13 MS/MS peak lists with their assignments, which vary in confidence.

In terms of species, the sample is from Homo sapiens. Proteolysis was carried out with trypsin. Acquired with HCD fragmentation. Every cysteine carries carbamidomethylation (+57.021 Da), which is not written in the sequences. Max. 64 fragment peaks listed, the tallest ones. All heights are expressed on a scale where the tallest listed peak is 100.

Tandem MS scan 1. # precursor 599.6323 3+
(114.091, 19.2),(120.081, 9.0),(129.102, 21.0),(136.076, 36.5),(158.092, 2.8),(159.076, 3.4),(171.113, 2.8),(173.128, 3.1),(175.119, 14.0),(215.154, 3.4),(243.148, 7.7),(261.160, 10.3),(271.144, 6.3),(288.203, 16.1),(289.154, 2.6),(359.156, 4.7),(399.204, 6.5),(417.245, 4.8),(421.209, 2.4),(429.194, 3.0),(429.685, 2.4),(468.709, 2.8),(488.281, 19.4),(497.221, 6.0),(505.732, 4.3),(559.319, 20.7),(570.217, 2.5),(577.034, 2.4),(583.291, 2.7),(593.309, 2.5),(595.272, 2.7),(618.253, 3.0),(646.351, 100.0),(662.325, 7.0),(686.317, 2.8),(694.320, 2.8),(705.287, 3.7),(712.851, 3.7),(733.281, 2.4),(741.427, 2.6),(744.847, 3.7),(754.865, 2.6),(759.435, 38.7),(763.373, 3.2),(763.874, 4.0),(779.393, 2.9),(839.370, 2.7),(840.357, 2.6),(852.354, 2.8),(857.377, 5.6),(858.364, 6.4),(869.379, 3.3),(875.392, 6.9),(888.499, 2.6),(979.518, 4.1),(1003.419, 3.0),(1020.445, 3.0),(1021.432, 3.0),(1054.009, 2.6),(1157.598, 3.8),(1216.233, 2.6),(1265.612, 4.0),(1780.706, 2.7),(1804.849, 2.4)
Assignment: [Acetyl]-VFDKDGNGYISAAELR [almost certain]
Formula: C79H121N21O27
Calculated monoisotopic mass: 1795.8741 Da
Mass error: +0.6 ppm
Peak annotations: 175.119 [y1]; 288.203 [y2]; 417.245 [y3]; 488.281 [y4]; 559.319 [y5]; 646.351 [y6]; 759.435 [y7]; 979.518 [y9]; 1265.612 [y12]; 754.865 [y14^2]; 289.154 [b2]; 875.392 [b8]; 158.092 [y1-NH3]; 741.427 [y7-H2O]; 271.144 [b2-H2O]; 686.317 [b6-H2O]; 857.377 [b8-H2O]; 858.364 [b8-NH3]; 429.194 [b8-H2O^2]; 429.685 [b8-NH3^2]; 1020.445 [b9-H2O]; 1021.432 [b9-NH3]; 114.091 [a1]; 261.160 [a2]; 159.076 [int SA]; 359.156 [int DKD]; 421.209 [int GYIS]; 120.081 [immonium F]; 136.076 [immonium Y]

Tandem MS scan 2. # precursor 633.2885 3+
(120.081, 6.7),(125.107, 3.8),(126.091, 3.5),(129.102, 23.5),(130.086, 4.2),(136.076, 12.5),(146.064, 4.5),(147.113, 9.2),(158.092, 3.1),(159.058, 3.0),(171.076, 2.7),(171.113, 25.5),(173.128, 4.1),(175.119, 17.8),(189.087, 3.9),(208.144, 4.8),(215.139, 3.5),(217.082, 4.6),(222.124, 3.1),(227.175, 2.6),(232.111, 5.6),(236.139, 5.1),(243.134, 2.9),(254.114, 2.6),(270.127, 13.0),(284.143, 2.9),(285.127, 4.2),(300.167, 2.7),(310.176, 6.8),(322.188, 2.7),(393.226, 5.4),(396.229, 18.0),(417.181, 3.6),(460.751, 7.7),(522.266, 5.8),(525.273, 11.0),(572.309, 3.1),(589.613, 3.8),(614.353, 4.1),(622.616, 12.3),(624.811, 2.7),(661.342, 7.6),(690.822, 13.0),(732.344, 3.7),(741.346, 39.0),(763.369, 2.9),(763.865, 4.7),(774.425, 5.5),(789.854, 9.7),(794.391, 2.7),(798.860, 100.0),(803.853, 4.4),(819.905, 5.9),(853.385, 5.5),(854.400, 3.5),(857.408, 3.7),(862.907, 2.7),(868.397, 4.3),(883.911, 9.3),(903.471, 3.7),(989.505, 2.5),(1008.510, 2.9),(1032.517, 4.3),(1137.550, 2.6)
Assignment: [Acetyl]-MKDTDSEEEIREAFR [almost certain]
Formula: C78H124N22O31S
Calculated monoisotopic mass: 1896.8524 Da
Mass error: -4.6 ppm
Peak annotations: 175.119 [y1]; 322.188 [y2]; 393.226 [y3]; 522.266 [y4]; 396.229 [y6^2]; 460.751 [y7^2]; 525.273 [y8^2]; 690.822 [y11^2]; 741.346 [y12^2]; 798.860 [y13^2]; 862.907 [y14^2]; 417.181 [b3]; 158.092 [y1-NH3]; 661.342 [y5-NH3]; 774.425 [y6-NH3]; 903.471 [y7-NH3]; 1032.517 [y8-NH3]; 732.344 [y12-H2O^2]; 789.854 [y13-H2O^2]; 854.400 [y14-NH3^2]; 284.143 [b2-H2O]; 285.127 [b2-NH3]; 146.064 [a1]; 189.087 [int DT-CO]; 215.139 [int EI-CO]; 217.082 [int DT]; 243.134 [int EI]; 120.081 [immonium F]

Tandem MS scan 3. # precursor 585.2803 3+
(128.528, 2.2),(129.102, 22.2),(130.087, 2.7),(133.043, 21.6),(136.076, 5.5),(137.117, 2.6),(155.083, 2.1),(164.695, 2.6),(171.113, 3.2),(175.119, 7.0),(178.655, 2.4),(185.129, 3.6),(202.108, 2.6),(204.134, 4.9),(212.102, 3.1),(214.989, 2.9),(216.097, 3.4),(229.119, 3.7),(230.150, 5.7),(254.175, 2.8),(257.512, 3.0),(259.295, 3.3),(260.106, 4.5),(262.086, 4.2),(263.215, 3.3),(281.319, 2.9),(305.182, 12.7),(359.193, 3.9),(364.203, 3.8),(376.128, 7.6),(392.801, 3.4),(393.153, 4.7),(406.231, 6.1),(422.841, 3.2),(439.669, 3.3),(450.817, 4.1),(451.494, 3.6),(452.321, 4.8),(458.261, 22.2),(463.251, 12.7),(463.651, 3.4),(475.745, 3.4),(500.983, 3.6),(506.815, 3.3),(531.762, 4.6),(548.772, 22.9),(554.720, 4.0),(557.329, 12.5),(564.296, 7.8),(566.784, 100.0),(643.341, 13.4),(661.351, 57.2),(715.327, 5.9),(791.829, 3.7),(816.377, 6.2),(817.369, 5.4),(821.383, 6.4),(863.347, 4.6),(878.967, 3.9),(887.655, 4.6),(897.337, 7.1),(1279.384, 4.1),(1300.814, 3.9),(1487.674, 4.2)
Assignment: TKEVVCTNCPTGTTGK at M+1 [highly likely]
Formula: C70H121N21O27S2
Calculated monoisotopic mass: 1751.8182 Da
Peak annotations: 204.134 [y2]; 305.182 [y3]; 406.231 [y4]; 463.251 [y5]; 564.296 [y6]; 661.351 [y7]; 821.383 [y8]; 230.150 [b2]; 359.193 [b3]; 458.261 [b4]; 557.329 [b5]; 129.102 [y1-H2O]; 130.087 [y1-NH3]; 643.341 [y7-H2O]; 376.128 [int CTN]; 133.043 [immonium C(cam)]

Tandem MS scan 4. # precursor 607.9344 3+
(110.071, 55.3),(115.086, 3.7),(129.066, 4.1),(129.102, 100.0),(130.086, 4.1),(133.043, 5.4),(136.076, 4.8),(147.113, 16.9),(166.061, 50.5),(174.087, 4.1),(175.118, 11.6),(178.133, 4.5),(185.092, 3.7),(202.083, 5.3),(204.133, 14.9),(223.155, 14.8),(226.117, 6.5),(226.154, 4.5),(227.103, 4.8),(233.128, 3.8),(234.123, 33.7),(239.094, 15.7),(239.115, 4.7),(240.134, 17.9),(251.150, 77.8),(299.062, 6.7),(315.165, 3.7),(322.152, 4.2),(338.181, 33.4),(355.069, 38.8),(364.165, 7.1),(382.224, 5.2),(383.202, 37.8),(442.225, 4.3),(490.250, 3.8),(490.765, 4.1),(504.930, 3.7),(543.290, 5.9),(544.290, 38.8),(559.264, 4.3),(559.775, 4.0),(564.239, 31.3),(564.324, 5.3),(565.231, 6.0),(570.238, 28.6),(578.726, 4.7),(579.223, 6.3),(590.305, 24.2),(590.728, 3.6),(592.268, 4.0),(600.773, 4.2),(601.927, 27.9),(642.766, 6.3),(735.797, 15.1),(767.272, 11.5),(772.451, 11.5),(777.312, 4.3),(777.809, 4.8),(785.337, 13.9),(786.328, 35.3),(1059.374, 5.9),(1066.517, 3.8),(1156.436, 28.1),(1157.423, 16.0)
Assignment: IHTGEKPYQ[Deamidated]CNECGK [less likely] / IHTGEKPYECDQCGK [less likely]
Peak annotations, taking the likeliest candidate: 147.113 [y1]; 204.133 [y2]; 364.165 [y3]; 767.272 [y6]; 1059.374 [y8]; 1156.436 [y9]; 578.726 [y9^2]; 642.766 [y10^2]; 735.797 [y12^2]; 786.328 [y13^2]; 570.238 [y14^3]; 251.150 [b2]; 129.102 [y1-H2O]; 130.086 [y1-NH3]; 777.312 [y13-H2O^2]; 777.809 [y13-NH3^2]; 223.155 [a2]; 601.927 [parent-H2O^3]; 315.165 [int GEK]; 110.071 [immonium H]; 133.043 [immonium C(cam)]; 136.076 [immonium Y]; 579.223 [y9^2 iso1]

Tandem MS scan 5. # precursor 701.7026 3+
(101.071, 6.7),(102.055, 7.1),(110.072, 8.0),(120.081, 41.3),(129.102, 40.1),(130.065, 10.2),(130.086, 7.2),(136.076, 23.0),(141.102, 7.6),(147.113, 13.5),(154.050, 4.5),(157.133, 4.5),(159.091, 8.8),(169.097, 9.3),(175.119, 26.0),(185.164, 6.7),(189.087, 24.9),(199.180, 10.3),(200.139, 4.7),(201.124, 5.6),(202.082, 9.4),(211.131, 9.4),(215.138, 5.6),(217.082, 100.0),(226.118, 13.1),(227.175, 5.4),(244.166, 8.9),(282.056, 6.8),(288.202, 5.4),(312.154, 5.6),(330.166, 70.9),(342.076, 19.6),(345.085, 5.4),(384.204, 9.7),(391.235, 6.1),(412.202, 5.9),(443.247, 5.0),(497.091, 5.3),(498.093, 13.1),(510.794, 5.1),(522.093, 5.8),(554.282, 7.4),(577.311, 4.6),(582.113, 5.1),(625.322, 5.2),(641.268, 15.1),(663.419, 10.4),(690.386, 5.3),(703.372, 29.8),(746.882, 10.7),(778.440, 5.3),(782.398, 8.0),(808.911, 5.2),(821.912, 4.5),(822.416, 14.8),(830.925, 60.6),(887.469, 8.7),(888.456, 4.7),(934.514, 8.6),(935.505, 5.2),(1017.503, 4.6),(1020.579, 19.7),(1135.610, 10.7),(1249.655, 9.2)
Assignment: SELLPAGWNN[Deamidated]NKDLYVLR [highly likely]
Formula: C95H147N25O29
Calculated monoisotopic mass: 2102.0797 Da
Mass error: +3.0 ppm
Peak annotations: 175.119 [y1]; 288.202 [y2]; 663.419 [y5]; 778.440 [y6]; 1020.579 [y8]; 510.794 [y8^2]; 1135.610 [y9]; 1249.655 [y10]; 625.322 [y10^2]; 746.882 [y12^2]; 782.398 [y13^2]; 830.925 [y14^2]; 887.469 [y15^2]; 217.082 [b2]; 330.166 [b3]; 443.247 [b4]; 821.912 [y14-H2O^2]; 822.416 [y14-NH3^2]; 935.505 [y16-NH3^2]; 312.154 [b3-H2O]; 189.087 [a2]; 141.102 [int PA-CO]; 169.097 [int PA]; 199.180 [int LL-CO]; 226.118 [int PAG]; 227.175 [int LL]; 641.268 [int PAGWNN[Deamidated]]; 102.055 [immonium E]; 136.076 [immonium Y]; 159.091 [immonium W]

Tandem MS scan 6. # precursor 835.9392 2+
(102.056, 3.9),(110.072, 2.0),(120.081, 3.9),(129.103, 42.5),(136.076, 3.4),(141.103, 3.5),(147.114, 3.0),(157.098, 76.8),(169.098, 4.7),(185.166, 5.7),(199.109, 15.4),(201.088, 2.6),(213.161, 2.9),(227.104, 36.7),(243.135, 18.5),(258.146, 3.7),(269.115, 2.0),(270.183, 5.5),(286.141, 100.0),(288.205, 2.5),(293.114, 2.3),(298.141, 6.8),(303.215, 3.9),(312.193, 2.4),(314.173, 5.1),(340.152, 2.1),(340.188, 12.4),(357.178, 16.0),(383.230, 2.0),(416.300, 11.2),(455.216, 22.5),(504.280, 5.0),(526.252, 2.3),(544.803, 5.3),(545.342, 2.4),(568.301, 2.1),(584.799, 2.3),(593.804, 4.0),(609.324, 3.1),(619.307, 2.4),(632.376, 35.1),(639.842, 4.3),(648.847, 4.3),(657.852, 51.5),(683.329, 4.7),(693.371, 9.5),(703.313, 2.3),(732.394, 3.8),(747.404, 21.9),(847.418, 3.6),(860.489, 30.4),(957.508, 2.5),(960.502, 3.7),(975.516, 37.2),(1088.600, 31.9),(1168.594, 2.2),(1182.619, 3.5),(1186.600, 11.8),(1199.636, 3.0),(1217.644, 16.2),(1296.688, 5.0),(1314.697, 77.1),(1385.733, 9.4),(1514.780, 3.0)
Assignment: [Carbamyl]-LEAPELDLDSELRK [almost certain]
Formula: C71H119N19O27
Calculated monoisotopic mass: 1669.8523 Da
Mass error: +6.9 ppm
Peak annotations: 147.114 [y1]; 303.215 [y2]; 416.300 [y3]; 545.342 [y4]; 632.376 [y5]; 747.404 [y6]; 860.489 [y7]; 975.516 [y8]; 1088.600 [y9]; 544.803 [y9^2]; 1217.644 [y10]; 609.324 [y10^2]; 1314.697 [y11]; 657.852 [y11^2]; 1385.733 [y12]; 693.371 [y12^2]; 1514.780 [y13]; 157.098 [b1]; 286.141 [b2]; 357.178 [b3]; 957.508 [y8-H2O]; 1199.636 [y10-H2O]; 1296.688 [y11-H2O]; 648.847 [y11-H2O^2]; 129.103 [a1]; 258.146 [a2]; 141.103 [int AP-CO]; 169.098 [int AP]; 199.109 [int PE-CO]; 201.088 [int EA]; 227.104 [int PE]; 243.135 [int EL]; 298.141 [int EAP]; 340.188 [int PEL]; 455.216 [int PELD]; 568.301 [int PELDL]; 683.329 [int PELDLD]; 102.056 [immonium E]

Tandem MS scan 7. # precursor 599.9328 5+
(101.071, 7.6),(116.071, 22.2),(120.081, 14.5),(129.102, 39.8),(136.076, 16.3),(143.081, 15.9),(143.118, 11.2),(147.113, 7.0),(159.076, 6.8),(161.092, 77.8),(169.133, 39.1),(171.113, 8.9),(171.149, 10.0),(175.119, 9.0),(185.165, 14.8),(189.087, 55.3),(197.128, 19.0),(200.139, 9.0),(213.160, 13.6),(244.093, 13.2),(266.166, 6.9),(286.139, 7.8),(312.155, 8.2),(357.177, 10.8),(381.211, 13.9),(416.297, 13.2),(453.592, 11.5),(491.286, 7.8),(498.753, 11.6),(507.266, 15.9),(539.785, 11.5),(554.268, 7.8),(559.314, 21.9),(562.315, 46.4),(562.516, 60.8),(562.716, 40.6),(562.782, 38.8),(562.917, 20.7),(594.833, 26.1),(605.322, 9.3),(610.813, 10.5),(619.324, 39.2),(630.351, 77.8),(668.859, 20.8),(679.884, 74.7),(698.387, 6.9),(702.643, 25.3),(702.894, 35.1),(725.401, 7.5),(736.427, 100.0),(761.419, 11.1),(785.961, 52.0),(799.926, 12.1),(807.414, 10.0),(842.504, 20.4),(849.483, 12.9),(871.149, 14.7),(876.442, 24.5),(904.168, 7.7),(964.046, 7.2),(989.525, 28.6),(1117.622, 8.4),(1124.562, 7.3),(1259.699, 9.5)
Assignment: TSPVDEKALQDQLVLVAAKLDTEDKLR [almost certain]
Formula: C130H223N35O45
Calculated monoisotopic mass: 2994.6237 Da
Mass error: +1.3 ppm
Peak annotations: 175.119 [y1]; 416.297 [y3]; 266.166 [y4^2]; 761.419 [y6]; 381.211 [y6^2]; 876.442 [y7]; 989.525 [y8]; 1117.622 [y9]; 559.314 [y9^2]; 594.833 [y10^2]; 1259.699 [y11]; 630.351 [y11^2]; 679.884 [y12^2]; 453.592 [y12^3]; 736.427 [y13^2]; 491.286 [y13^3]; 785.961 [y14^2]; 842.504 [y15^2]; 964.046 [y17^2]; 871.149 [y23^3]; 904.168 [y24^3]; 562.315 [y25^5]; 189.087 [b2]; 286.139 [b3]; 200.139 [y3-NH3^2]; 161.092 [a2]; 143.081 [int AA]; 143.118 [int VA-CO]; 169.133 [int PV-CO]; 171.113 [int VA]; 185.165 [int LV-CO]; 197.128 [int PV]; 213.160 [int LV]; 244.093 [int QD]; 312.155 [int PVD]; 357.177 [int LQD]; 101.071 [immonium Q]; 562.516 [y25^5 iso1]; 562.716 [y25^5 iso2]; 562.917 [y25^5 iso3]

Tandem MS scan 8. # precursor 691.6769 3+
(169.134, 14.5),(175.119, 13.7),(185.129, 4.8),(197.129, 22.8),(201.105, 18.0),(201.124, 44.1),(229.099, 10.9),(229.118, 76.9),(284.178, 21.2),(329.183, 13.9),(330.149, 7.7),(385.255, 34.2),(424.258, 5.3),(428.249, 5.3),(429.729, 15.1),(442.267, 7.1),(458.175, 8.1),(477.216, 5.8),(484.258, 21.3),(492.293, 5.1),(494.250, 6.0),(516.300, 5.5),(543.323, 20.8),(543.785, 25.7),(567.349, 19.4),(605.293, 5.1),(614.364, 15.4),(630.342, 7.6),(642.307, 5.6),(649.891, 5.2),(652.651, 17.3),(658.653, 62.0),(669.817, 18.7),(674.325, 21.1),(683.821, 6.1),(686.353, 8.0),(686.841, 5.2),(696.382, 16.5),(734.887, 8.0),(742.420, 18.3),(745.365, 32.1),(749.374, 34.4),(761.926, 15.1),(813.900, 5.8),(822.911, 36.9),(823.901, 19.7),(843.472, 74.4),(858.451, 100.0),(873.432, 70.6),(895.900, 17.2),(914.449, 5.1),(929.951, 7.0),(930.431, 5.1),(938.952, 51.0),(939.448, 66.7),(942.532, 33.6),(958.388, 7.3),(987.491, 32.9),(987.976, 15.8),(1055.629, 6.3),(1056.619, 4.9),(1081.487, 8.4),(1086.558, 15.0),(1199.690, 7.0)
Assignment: VPMTFITNSN[Deamidated]GEVDHRVR [highly likely] / VPMTFITN[Deamidated]SNGEVDHRVR [less likely]
Formula: C88H141N27O29S
Calculated monoisotopic mass: 2072.0109 Da
Mass error: -1.0 ppm
Peak annotations, taking the likeliest candidate: 175.119 [y1]; 567.349 [y4]; 284.178 [y4^2]; 484.258 [y8^2]; 642.307 [y11^2]; 749.374 [y13^2]; 822.911 [y14^2]; 873.432 [y15^2]; 938.952 [y16^2]; 658.653 [y17^3]; 197.129 [b2]; 683.821 [y12-H2O^2]; 813.900 [y14-H2O^2]; 929.951 [y16-H2O^2]; 169.134 [a2]; 329.183 [int ITN]; 330.149 [int PMT]; 477.216 [int PMTF]; 939.448 [y16^2 iso1]

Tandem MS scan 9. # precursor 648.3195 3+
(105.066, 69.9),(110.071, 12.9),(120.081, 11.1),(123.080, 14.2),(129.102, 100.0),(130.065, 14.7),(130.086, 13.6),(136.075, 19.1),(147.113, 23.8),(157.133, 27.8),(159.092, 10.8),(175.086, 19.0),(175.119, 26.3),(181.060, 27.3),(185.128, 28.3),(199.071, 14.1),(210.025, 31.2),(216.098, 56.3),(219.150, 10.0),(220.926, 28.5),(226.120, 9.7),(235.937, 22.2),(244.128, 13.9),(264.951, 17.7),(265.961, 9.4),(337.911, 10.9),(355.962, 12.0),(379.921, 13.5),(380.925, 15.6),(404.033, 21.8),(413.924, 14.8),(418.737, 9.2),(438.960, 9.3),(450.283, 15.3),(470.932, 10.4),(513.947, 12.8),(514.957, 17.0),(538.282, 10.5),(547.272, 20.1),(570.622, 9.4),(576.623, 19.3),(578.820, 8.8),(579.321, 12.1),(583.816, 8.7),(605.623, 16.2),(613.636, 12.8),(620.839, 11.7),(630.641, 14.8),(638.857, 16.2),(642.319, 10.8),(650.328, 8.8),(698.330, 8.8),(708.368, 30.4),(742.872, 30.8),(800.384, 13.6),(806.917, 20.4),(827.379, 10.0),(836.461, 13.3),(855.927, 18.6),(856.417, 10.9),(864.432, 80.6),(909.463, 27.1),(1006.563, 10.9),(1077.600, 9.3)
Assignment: SQN[Deamidated]KEDYAGLKEEFRK [almost certain]
Formula: C84H131N23O30
Calculated monoisotopic mass: 1941.9432 Da
Mass error: -3.4 ppm
Peak annotations: 147.113 [y1]; 450.283 [y3]; 579.321 [y4]; 708.368 [y5]; 836.461 [y6]; 418.737 [y6^2]; 1006.563 [y8]; 1077.600 [y9]; 620.839 [y10^2]; 742.872 [y12^2]; 806.917 [y13^2]; 538.282 [y13^3]; 864.432 [y14^2]; 576.623 [y14^3]; 216.098 [b2]; 129.102 [y1-H2O]; 130.086 [y1-NH3]; 855.927 [y14-NH3^2]; 199.071 [b2-NH3]; 642.319 [parent-H2O^3]; 120.081 [immonium F]; 136.075 [immonium Y]

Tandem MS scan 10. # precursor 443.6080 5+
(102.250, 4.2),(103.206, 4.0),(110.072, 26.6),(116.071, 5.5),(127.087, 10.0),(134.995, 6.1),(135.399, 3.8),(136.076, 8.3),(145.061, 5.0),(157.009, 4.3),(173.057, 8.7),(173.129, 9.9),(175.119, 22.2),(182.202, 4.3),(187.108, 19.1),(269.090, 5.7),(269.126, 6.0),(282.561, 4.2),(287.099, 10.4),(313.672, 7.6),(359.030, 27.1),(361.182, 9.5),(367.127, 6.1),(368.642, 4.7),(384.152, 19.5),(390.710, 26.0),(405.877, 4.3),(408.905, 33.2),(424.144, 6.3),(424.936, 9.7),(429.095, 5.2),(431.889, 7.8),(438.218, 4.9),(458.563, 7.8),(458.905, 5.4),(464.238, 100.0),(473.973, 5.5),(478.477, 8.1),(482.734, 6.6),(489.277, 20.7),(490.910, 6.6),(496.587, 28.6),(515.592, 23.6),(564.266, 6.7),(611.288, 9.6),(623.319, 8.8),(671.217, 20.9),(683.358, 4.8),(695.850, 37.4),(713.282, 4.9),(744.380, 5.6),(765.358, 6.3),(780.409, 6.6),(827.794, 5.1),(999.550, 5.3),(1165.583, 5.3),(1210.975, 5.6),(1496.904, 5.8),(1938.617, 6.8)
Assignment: DGNPGNDGPPGRDGQPGHKGER [almost certain]
Formula: C88H136N34O34
Calculated monoisotopic mass: 2212.9958 Da
Mass error: +3.5 ppm
Peak annotations: 175.119 [y1]; 361.182 [y3]; 489.277 [y4]; 313.672 [y5^2]; 683.358 [y6]; 780.409 [y7]; 390.710 [y7^2]; 431.889 [y12^3]; 695.850 [y13^2]; 464.238 [y13^3]; 744.380 [y14^2]; 496.587 [y14^3]; 515.592 [y15^3]; 173.057 [b2]; 287.099 [b3]; 384.152 [b4]; 269.090 [b3-H2O]; 367.127 [b4-NH3]; 424.144 [b5-NH3]; 145.061 [a2]; 269.126 [int GNP]; 611.288 [int PGRDGQ]; 110.072 [immonium H]

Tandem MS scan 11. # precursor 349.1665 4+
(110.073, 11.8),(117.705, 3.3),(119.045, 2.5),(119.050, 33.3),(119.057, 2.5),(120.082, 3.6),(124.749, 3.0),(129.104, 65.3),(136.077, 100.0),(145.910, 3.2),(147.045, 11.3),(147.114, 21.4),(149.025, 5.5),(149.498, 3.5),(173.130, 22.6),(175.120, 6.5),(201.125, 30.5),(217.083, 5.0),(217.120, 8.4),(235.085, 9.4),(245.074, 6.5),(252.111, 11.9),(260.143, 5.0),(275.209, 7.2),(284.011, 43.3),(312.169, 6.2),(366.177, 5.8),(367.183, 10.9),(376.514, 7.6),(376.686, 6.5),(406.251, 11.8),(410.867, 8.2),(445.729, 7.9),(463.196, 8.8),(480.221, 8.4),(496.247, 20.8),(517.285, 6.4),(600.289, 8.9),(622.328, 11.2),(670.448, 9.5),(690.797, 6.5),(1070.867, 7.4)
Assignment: YNHIDESEMKK [almost certain]
Formula: C59H92N16O21S
Calculated monoisotopic mass: 1392.6344 Da
Mass error: +1.8 ppm
Peak annotations: 147.114 [y1]; 275.209 [y2]; 406.251 [y3]; 622.328 [y5]; 410.867 [y10^3]; 129.104 [y1-H2O]; 517.285 [y4-H2O]; 367.183 [y6-H2O^2]; 366.177 [int HID]; 480.221 [int NHID]; 110.073 [immonium H]; 136.077 [immonium Y]

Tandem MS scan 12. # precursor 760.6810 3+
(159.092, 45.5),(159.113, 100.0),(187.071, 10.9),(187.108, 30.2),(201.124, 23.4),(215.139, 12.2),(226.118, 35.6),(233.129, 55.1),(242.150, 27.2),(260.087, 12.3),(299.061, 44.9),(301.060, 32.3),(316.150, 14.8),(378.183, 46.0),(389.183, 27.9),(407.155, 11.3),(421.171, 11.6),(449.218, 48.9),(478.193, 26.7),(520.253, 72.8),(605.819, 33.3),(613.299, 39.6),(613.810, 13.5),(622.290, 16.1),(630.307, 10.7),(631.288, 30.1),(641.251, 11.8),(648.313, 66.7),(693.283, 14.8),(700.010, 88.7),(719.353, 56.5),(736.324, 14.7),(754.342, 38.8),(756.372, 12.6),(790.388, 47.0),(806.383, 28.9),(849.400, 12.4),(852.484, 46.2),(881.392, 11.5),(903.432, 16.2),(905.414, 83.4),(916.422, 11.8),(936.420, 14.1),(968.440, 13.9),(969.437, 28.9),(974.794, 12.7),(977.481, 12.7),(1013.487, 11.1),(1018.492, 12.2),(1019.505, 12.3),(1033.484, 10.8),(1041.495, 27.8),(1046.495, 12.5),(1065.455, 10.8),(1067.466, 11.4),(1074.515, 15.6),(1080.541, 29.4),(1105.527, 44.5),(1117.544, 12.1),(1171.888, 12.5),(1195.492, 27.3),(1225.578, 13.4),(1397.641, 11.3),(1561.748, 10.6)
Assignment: GDSFAYIQYESLDAAQAACAK at M+1 [highly likely]
Formula: C99H147N25O35S
Calculated monoisotopic mass: 2278.0212 Da
Peak annotations: 378.183 [y3]; 449.218 [y4]; 520.253 [y5]; 648.313 [y6]; 719.353 [y7]; 790.388 [y8]; 905.414 [y9]; 1018.492 [y10]; 1105.527 [y11]; 1397.641 [y13]; 260.087 [b3]; 407.155 [b4]; 478.193 [b5]; 641.251 [b6]; 754.342 [b7]; 201.124 [y2-NH3]; 631.288 [y6-NH3]; 316.150 [y6-NH3^2]; 736.324 [b7-H2O]; 421.171 [int QYE]

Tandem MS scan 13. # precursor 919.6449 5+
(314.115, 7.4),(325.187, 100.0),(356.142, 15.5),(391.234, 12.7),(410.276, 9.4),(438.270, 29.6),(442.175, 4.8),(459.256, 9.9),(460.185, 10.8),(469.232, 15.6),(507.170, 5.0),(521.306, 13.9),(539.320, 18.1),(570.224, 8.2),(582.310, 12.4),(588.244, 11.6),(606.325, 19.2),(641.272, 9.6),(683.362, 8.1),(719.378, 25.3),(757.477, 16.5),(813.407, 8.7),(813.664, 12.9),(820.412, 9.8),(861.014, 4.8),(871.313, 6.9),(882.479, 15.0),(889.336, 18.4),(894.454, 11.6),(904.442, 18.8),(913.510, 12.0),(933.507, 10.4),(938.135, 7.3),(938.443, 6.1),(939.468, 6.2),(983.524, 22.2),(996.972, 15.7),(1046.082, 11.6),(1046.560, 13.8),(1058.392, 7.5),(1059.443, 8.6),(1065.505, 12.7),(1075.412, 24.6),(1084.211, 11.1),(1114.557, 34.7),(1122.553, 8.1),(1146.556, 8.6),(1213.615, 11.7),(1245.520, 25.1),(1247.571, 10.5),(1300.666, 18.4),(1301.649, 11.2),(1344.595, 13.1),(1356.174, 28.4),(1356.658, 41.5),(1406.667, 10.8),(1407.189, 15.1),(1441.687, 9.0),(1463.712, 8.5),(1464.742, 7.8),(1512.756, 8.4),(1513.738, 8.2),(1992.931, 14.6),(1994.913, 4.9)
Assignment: EAMQQADDWLGVPQVITPEEIIHPDVDEHSVMTYLSQFPK at M+1 [highly likely]
Formula: C205H310N50O66S2
Calculated monoisotopic mass: 4592.1880 Da
Peak annotations: 391.234 [y3]; 606.325 [y5]; 882.479 [y7]; 983.524 [y8]; 1114.557 [y9]; 1213.615 [y10]; 1300.666 [y11]; 1992.931 [y17]; 996.972 [y17^2]; 1065.505 [y18^2]; 1356.174 [y23^2]; 904.442 [y23^3]; 1406.667 [y24^2]; 938.135 [y24^3]; 1512.756 [y26^2]; 460.185 [b4]; 588.244 [b5]; 889.336 [b8]; 1075.412 [b9]; 1245.520 [b11]; 1344.595 [b12]; 1407.189 [b25^2]; 314.115 [b3-H2O]; 442.175 [b4-H2O]; 570.224 [b5-H2O]; 641.272 [b6-H2O]; 871.313 [b8-H2O]; 1058.392 [b9-NH3]; 325.187 [int VPQ]; 356.142 [int PEE]; 438.270 [int PQVI]; 469.232 [int PEEI]; 539.320 [int PQVIT]; 582.310 [int PEEII]; 719.378 [int PEEIIH]